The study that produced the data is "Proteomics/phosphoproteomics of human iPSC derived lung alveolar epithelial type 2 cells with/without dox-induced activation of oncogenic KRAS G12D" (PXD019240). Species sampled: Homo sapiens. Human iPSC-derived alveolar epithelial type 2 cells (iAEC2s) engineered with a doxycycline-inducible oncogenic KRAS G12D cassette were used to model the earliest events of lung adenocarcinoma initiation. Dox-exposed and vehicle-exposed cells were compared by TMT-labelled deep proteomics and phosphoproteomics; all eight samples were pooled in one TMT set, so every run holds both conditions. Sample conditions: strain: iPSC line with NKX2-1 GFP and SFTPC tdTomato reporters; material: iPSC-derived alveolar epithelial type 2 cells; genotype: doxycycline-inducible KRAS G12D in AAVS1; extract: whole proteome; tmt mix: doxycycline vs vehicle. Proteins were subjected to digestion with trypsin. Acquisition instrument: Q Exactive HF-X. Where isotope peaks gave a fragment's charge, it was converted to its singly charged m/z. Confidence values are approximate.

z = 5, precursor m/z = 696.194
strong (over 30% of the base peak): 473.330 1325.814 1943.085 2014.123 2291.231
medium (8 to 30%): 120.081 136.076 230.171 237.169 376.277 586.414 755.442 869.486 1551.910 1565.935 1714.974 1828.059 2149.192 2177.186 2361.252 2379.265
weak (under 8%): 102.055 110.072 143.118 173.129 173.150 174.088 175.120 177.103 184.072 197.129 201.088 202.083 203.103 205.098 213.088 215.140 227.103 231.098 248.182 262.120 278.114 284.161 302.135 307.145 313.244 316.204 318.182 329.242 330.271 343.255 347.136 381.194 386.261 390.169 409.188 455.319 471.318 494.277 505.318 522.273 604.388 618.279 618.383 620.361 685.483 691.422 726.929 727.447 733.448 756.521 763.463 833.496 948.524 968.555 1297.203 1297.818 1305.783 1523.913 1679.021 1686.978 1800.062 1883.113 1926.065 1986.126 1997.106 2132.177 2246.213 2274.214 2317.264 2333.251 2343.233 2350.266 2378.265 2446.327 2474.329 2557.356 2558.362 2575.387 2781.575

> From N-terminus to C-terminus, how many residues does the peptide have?
Number of residues: 24.

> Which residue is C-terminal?
The residue is lysine (K).

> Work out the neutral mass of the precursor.
3475.934 Da, obtained as 5 × (m/z − 1.00728).

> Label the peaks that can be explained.
y1: 376.277
y2: 473.330
y2++: 237.169
y3: 586.414
y4: 685.483
y5: 756.521
y15: 1926.065
b1: 343.255
b2: 471.318
b3: 618.383
b4: 755.442
b5: 869.486
b6: 968.555
b7: 1325.814
b9: 1551.910
b10: 1714.974
b11: 1828.059
b12: 1943.085
b13: 2014.123
b14: 2177.186
b15: 2291.231
b16: 2378.265
y2-H2O: 455.319
b13-NH3: 1997.106
b15-NH3: 2274.214
b16-NH3: 2361.252
b17-NH3: 2474.329
b18-NH3: 2575.387
a4: 727.447
a7: 1297.818
a9: 1523.913
a10: 1686.978
a11: 1800.062
a13: 1986.126
a14: 2149.192
a16: 2350.266
internal NS-CO: 174.088
internal NS-H2O: 184.072
internal LT-H2O: 197.129
internal EA: 201.088
internal NS: 202.083
internal TE-CO: 203.103
internal TE-H2O: 213.088
internal LT: 215.140
internal PE: 227.103
internal TE: 231.098
internal YN: 278.114
internal TEA: 302.135
internal PEY: 390.169
internal PEYLD: 618.279
E immonium: 102.055
H immonium: 110.072
F immonium: 120.081
Y immonium: 136.076
whole tag: 230.171

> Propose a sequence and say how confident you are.
- (+229.16)-IQFHNVK(+229.16)PEYLDAYNSLTEAVLPK(+229.16)	secure, 99%